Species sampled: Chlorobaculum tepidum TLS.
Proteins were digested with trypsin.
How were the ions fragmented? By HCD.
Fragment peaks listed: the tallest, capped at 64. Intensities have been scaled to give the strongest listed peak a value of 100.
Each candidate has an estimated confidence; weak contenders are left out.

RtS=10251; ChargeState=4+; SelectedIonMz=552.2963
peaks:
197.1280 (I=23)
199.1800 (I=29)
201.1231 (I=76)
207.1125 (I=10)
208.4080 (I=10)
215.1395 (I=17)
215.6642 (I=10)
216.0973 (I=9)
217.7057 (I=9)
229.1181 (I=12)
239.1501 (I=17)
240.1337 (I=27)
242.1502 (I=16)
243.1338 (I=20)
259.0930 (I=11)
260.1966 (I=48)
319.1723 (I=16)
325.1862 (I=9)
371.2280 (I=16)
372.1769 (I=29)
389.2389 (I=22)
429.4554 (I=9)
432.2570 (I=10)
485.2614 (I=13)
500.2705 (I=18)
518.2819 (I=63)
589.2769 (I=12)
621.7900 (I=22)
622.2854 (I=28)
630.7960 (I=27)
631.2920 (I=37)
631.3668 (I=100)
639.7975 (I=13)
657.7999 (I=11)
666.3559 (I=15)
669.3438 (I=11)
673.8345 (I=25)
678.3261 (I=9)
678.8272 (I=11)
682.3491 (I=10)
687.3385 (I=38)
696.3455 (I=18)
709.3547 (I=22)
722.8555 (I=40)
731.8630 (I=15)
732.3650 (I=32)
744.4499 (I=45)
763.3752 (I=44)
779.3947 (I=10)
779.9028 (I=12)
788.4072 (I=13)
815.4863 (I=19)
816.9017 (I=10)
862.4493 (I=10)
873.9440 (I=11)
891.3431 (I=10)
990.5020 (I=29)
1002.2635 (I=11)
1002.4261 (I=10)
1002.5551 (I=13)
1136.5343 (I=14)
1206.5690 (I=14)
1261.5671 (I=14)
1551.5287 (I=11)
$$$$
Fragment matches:
* 631.37 = y5+
* 201.12 = ID-CO internal
* 518.28 = y4+
* 260.20 = y2+
* 744.45 = y6+
* 722.86 = b12-H2O++
* 687.34 = b11-H2O++
* 631.29 = b10-NH3++
* 372.18 = IEE internal
* 630.80 = b10-H2O++
* 240.13 = b2-NH3+
* 197.13 = TL-H2O internal
* 389.24 = y3+
* 243.13 = IE internal
* 815.49 = y7+
* 500.27 = y4-H2O+
* 696.35 = b11++
* 239.15 = b2-H2O+
* 215.14 = TL internal
* 371.23 = y3-H2O+
* 731.86 = b12++
* 1261.57 = b10-NH3+
* 485.26 = LIEE internal
* 788.41 = b13++
* 639.80 = b10++
* 589.28 = b9++
* 229.12 = ID internal
* 779.90 = b13-H2O++ isotope
* 259.09 = EE internal
* 779.39 = b13-H2O++
Ranking: {"QKIDDEYRETLALIEELK": "90%"}
Mods: none | Molecular formula: C97H160N24O34 | Calculated monoisotopic mass: 2205.1529 Da | Share of listed intensity explained: 61% | Cleavages seen: 8 of 17 | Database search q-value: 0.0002 | From protein: DNA gyrase subunit A (gyrA, Q8KG27) | Residues: 436-453 | Organism: Chlorobaculum tepidum | Order not shown by the fragments: Q1-E9, L17-K18